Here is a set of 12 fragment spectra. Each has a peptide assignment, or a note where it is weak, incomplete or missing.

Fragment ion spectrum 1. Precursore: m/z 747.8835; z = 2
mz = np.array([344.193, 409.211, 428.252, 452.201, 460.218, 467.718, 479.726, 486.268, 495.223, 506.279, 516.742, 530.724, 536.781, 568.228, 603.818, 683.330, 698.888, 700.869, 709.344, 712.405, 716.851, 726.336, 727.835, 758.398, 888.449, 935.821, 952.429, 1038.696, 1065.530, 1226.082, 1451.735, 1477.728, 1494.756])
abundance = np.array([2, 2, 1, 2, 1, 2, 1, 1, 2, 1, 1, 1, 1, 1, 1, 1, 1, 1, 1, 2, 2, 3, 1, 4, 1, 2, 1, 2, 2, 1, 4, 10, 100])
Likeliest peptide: PFVELETNLPASR plus a sodium ion in place of a proton (+21.982 Da), site not determined
Certainty: 30%
Could also be: none found
Precursor neutral mass: 1493.752 Da
Fragment ions:
344.193: b3
495.223: b4
952.429: b8
1065.530: b9
1494.756: prec

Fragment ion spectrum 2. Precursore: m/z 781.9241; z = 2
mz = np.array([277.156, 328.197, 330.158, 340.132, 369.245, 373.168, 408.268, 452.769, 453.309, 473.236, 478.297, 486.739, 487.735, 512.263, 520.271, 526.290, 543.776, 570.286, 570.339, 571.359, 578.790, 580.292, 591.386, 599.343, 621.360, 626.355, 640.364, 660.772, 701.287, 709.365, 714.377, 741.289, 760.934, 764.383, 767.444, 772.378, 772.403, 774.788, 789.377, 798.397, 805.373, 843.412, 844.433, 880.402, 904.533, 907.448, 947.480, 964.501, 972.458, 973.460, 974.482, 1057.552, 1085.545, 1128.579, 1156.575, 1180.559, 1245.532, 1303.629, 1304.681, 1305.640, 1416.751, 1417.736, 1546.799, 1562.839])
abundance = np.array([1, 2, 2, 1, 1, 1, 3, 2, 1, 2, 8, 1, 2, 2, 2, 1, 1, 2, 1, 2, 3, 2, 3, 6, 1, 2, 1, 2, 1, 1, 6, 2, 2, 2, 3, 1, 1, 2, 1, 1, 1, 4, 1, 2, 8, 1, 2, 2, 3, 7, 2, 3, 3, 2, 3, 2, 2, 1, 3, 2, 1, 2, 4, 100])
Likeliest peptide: RIESLN[+0.9840]EEIAFLK
Certainty: 99%
Could also be: none found
Theoretical neutral mass: 1561.8352 Da
Bond coverage: 8 of 12
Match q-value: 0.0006
Protein: Desmin (Des, P31001)
Precursor neutral mass: 1561.834 Da
Residues the ladder does not order: R1-L5
Fragment ions:
478.297: y4
591.386: y5
964.501: y8
599.343: b5
714.377: b6
843.412: b7
972.458: b8
486.739: b8(2+)
1085.545: b9
1156.575: b10
578.790: b10(2+)
1303.629: b11
1416.751: b12
947.480: y8-NH3
570.286: b10-NH3(2+)
1057.552: a9
1128.579: a10
1562.839: prec

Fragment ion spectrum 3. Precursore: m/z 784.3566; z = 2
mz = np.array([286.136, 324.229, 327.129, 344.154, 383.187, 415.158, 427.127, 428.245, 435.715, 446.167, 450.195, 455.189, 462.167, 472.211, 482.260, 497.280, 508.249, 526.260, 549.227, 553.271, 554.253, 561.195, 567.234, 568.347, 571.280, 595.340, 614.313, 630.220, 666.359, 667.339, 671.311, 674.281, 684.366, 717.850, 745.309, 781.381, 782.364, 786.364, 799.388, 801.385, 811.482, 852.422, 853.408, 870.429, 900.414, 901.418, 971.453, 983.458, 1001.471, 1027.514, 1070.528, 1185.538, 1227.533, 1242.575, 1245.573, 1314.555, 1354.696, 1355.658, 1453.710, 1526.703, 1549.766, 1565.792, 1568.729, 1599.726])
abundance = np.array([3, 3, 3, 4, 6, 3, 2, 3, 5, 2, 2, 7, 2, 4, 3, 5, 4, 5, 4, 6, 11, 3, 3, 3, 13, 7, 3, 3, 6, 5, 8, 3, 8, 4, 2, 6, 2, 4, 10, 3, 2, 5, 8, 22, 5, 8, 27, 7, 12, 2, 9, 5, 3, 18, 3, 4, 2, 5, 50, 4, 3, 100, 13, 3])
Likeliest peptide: QQSQVLDAMQDSFA
Certainty: 99%
Could also be: none found
Theoretical neutral mass: 1566.6984 Da
Bond coverage: 7 of 13
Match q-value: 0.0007
Protein: Clusterin (Clu, Q06890)
Precursor neutral mass: 1566.699 Da
Residues the ladder does not order: Q1-S3, Q10-A14
Fragment ions:
567.234: y5
344.154: b3
472.211: b4
571.280: b5
684.366: b6
799.388: b7
870.429: b8
1001.471: b9
549.227: y5-H2O
327.129: b3-NH3
455.189: b4-NH3
553.271: b5-H2O
554.253: b5-NH3
666.359: b6-H2O
667.339: b6-NH3
781.381: b7-H2O
782.364: b7-NH3
852.422: b8-H2O
853.408: b8-NH3
983.458: b9-H2O
1227.533: b11-NH3
1314.555: b12-NH3
428.245: internal SQVL
446.167: internal DAMQ

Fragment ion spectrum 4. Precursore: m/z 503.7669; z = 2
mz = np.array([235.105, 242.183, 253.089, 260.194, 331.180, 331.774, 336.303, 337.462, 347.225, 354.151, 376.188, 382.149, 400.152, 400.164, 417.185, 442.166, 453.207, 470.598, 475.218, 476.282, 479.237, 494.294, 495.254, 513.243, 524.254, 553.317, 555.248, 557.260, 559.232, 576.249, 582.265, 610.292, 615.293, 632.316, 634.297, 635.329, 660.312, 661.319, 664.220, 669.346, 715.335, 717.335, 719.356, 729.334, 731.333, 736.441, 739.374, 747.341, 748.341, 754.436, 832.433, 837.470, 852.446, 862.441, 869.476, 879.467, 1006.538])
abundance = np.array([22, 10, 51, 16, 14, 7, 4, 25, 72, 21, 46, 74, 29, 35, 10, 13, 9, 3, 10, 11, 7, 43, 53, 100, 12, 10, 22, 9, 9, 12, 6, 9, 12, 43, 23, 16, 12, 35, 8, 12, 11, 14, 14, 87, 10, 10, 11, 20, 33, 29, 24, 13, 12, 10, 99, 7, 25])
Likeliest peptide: HDFLFSLK
Certainty: 99%
Could also be: none found
Theoretical neutral mass: 1005.5284 Da
Bond coverage: 6 of 7
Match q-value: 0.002
Protein: FAS-associated factor 2 (Faf2, Q3TDN2)
Precursor neutral mass: 1005.519 Da
Residues the ladder does not order: L7-K8
Fragment ions:
260.194: y2
347.225: y3
494.294: y4
754.436: y6
869.476: y7
253.089: b2
400.164: b3
513.243: b4
660.312: b5
747.341: b6
242.183: y2-H2O
476.282: y4-H2O
736.441: y6-H2O
852.446: y7-NH3
382.149: b3-H2O
729.334: b6-H2O
632.316: a5
495.254: prec-NH3(2+)
235.105: internal FS

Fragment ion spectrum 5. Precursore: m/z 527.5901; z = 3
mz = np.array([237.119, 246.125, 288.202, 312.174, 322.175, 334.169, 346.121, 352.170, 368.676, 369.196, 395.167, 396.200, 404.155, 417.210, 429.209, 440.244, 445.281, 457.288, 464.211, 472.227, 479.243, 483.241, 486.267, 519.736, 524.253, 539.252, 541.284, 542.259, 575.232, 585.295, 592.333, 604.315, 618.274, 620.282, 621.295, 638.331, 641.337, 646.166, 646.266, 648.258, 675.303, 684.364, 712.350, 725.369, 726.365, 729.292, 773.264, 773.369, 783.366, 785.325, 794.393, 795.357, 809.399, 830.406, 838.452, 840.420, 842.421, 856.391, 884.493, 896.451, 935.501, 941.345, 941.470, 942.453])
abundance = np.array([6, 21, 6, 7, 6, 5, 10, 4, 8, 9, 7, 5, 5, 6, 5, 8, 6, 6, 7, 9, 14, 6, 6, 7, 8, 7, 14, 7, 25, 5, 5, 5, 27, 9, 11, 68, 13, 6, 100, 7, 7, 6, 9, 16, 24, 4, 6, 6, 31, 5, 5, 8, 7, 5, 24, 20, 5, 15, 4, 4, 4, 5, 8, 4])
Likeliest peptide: M[+15.9949]MLS[-18.0106]GGAPLSPQTHR
Certainty: 55%
Could also be: MM[+15.9949]LS[-18.0106]GGAPLSPQTHR (25%)
These differ only in where the modification sits.
Precursor neutral mass: 1579.748 Da
Fragment ions, taking the likeliest candidate:
312.174: y2
541.284: y4
638.331: y5
725.369: y6
838.452: y7
935.501: y8
575.232: b6
646.266: b7
856.391: b9
396.200: y3-NH3
524.253: y4-NH3
618.274: a7

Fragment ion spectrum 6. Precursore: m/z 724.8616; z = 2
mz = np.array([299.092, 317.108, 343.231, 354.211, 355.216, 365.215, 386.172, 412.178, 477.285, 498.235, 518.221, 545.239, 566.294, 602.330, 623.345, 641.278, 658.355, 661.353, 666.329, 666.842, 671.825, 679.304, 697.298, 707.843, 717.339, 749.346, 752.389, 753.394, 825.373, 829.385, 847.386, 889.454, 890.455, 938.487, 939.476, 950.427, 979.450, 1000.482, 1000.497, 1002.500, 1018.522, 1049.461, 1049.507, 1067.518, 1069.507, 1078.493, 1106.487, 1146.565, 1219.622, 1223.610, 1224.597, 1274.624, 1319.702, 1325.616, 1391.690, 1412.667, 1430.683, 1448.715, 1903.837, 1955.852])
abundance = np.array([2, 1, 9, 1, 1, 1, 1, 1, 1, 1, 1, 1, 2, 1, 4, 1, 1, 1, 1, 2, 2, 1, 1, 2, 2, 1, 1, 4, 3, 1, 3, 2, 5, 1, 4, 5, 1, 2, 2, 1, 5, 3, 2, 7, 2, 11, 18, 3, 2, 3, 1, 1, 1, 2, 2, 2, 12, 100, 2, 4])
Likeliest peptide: GPAGVELNSMQPVK plus a sodium ion in place of a proton (+21.982 Da), site not determined
Certainty: 40%
Could also be: none found
Precursor neutral mass: 1447.709 Da
Fragment ions:
343.231: y3
602.330: y5
1067.518: y9
1223.610: y11
1391.690: y13
847.386: b9
1106.487: b11
1049.507: y9-H2O
829.385: b9-H2O
1078.493: a11
1448.715: prec

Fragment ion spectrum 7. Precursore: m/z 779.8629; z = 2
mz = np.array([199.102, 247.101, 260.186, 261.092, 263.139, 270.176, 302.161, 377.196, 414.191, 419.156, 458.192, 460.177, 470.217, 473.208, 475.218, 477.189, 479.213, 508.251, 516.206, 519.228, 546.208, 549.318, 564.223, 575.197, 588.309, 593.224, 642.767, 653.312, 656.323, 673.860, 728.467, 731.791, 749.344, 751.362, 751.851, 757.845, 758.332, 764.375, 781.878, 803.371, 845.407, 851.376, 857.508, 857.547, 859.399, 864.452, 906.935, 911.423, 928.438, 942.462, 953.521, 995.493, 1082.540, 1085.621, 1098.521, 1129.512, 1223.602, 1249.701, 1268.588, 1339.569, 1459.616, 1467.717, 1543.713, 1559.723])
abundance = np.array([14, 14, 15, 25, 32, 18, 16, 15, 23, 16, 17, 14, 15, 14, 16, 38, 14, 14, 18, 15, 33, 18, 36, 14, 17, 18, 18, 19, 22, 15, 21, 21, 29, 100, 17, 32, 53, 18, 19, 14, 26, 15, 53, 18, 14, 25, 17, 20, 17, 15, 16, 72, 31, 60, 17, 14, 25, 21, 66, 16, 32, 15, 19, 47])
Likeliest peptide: [+26.0157]-TYGESMLYLDGQR
Certainty: 90%
Could also be: none found
Theoretical neutral mass: 1557.7133 Da
Bond coverage: 7 of 12
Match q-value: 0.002
Precursor neutral mass: 1557.711 Da
Residues the ladder does not order: T1-Y2, G3-E4, D10-R13
Fragment ions:
475.218: y4
588.309: y5
751.362: y6
864.452: y7
995.493: y8
1082.540: y9
1268.588: y11
477.189: b4
564.223: b5
458.192: y4-NH3
546.208: b5-H2O
263.139: a2

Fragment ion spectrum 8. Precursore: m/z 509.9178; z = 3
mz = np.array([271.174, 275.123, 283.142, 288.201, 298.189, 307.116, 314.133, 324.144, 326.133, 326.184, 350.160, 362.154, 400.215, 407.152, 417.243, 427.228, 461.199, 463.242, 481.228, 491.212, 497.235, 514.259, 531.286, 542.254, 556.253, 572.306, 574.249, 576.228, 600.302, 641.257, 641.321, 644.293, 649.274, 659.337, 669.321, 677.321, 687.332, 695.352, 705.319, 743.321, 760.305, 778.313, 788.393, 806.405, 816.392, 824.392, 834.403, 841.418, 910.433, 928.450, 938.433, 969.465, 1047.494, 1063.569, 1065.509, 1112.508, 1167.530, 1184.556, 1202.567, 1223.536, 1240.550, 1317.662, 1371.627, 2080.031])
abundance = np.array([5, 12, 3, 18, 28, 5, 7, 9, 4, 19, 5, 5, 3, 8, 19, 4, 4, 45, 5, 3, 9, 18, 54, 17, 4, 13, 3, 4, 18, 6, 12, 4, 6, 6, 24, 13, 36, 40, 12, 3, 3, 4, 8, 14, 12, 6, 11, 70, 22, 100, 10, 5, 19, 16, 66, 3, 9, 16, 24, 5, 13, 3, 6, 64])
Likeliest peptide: IWYHSFYNELR
Certainty: 75%
Could also be: none found
Precursor neutral mass: 1526.732 Da
Fragment ions:
288.201: y2
417.243: y3
531.286: y4
841.418: y6
928.450: y7
1065.509: y8
463.242: b3
600.302: b4
687.332: b5
834.403: b6
556.253: b8(2+)
1240.550: b9
677.321: b10(2+)
271.174: y2-NH3
400.215: y3-NH3
514.259: y4-NH3
824.392: y6-NH3
910.433: y7-H2O
1047.494: y8-H2O
669.321: b5-H2O
816.392: b6-H2O
1223.536: b9-NH3

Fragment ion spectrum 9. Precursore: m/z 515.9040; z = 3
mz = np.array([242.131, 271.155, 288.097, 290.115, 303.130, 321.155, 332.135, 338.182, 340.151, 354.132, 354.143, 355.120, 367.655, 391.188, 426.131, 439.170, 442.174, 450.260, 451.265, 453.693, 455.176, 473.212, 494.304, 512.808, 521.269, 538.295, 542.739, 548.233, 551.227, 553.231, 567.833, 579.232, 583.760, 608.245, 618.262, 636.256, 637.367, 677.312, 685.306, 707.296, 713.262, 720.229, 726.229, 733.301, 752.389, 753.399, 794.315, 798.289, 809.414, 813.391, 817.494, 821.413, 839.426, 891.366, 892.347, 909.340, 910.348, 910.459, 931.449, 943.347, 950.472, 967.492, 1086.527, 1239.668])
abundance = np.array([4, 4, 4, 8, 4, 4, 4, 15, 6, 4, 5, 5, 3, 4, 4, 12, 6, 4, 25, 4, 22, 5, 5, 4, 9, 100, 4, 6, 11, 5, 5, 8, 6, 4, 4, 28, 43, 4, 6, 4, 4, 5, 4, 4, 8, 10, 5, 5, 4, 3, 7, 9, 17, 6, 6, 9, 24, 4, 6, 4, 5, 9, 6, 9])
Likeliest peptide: GT[-18.0106]WDHGASDVSLYR
Certainty: 60%
Could also be: GTWD[-18.0106]HGASDVSLYR (25%)
These differ only in where the modification sits.
Protein: Collagen alpha-1(XII) chain (Col12a1, Q60847)
Precursor neutral mass: 1544.690 Da
Fragment ions, taking the likeliest candidate:
338.182: y2
451.265: y3
538.295: y4
637.367: y5
752.389: y6
839.426: y7
910.459: y8
967.492: y9
442.174: b4
579.232: b5
290.115: b5(2+)
636.256: b6
707.296: b7
354.143: b7(2+)
794.315: b8
909.340: b9
455.176: b9(2+)
548.233: b11(2+)
321.155: y2-NH3
521.269: y4-NH3
821.413: y7-H2O
950.472: y9-NH3
1086.527: y10-H2O
439.170: internal WDH

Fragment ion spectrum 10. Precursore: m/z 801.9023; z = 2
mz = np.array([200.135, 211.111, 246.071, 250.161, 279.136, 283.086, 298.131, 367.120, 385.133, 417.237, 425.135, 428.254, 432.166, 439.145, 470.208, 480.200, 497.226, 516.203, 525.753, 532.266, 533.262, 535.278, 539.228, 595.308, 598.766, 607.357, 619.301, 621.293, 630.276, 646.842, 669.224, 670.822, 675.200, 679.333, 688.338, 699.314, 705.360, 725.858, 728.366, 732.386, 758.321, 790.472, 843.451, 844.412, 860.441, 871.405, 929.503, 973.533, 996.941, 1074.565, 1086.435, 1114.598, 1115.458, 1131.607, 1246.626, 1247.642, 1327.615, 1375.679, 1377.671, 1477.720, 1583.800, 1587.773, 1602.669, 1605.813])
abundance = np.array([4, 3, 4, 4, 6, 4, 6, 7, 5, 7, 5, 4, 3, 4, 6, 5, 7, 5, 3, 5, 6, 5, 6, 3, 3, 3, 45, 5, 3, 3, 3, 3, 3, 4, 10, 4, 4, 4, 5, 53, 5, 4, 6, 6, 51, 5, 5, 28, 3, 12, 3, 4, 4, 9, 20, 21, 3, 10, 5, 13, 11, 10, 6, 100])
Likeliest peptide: NLEN[+0.9840]GTLQLSDLER
Certainty: 99%
Could also be: none found
Theoretical neutral mass: 1601.7897 Da
Bond coverage: 10 of 13
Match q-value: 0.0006
Protein: Serine/threonine-protein kinase 24 (Stk24, Q99KH8)
Precursor neutral mass: 1601.790 Da
Residues the ladder does not order: N1-L2, L12-R14
Fragment ions:
417.237: y3
532.266: y4
619.301: y5
732.386: y6
860.441: y7
973.533: y8
1074.565: y9
1131.607: y10
1246.626: y11
1375.679: y12
688.338: y12(2+)
630.276: b6
871.405: b8
679.333: y12-H2O(2+)
211.111: b2-NH3

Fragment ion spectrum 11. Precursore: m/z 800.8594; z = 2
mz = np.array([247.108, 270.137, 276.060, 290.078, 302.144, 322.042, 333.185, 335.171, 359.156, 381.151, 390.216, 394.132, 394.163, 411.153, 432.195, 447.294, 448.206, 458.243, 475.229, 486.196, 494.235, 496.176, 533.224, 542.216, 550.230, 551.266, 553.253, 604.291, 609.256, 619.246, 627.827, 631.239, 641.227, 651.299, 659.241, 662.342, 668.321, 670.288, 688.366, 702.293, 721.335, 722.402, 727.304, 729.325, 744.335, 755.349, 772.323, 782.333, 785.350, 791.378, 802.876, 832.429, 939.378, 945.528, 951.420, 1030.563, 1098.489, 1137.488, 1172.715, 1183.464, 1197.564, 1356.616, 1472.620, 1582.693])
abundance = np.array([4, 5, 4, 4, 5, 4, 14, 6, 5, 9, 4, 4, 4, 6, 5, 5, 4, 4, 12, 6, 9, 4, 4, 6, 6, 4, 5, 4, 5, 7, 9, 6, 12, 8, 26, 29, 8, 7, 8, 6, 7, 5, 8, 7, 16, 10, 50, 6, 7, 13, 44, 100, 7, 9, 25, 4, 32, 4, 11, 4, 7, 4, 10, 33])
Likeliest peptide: KDC[+57.0215]VFC[+57.0215]ELTDSAR
Certainty: 99%
Could also be: none found
Theoretical neutral mass: 1599.7021 Da
Bond coverage: 8 of 12
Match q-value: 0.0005
Protein: Sperm acrosome membrane-associated protein 4 (Spaca4, Q80ZQ0)
Precursor neutral mass: 1599.704 Da
Residues the ladder does not order: D2-C3, L8-T9, S11-R13
Fragment ions:
333.185: y3
448.206: y4
662.342: y6
791.378: y7
951.420: y8
1098.489: y9
1197.564: y10
1472.620: y12
939.378: b7
670.288: y11-H2O(2+)
486.196: b4-NH3
550.230: internal FC[+57.0215]EL

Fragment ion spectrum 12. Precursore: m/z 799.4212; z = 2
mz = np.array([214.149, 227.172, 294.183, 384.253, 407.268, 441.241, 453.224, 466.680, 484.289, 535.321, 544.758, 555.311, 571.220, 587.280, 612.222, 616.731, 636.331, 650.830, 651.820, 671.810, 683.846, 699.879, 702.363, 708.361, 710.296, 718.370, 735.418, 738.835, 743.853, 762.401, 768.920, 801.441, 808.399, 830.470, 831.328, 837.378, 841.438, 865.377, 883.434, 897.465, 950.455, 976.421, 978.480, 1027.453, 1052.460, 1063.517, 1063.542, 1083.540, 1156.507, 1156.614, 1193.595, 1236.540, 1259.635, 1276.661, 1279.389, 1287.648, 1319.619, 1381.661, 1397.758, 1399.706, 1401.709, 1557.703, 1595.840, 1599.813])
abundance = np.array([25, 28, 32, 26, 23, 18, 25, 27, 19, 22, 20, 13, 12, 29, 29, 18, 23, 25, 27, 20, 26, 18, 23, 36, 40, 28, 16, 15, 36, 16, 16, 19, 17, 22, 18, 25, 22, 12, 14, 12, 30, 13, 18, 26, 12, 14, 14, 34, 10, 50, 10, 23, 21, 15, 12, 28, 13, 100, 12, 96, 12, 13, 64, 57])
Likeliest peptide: VVQN[+0.9840]NEQLHQLFK
Certainty: 90%
Could also be: none found
Theoretical neutral mass: 1596.8260 Da
Bond coverage: 6 of 12
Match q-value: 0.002
Precursor neutral mass: 1596.828 Da
Residues the ladder does not order: N5-H9, F12-K13
Fragment ions:
294.183: y2
407.268: y3
535.321: y4
1156.614: y9
636.331: y10(2+)
1399.706: y11
1063.517: b9
587.280: b10-H2O(2+)
1287.648: b11-NH3

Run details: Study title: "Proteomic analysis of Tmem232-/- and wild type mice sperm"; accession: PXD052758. Sample organism: Mus musculus. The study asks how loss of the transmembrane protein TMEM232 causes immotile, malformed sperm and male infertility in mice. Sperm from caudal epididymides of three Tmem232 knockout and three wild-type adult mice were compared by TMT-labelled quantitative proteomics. Proteins were cut into peptides with trypsin. Data were collected on timsTOF Pro. Charge deconvolution was applied to those fragments whose charge was readable.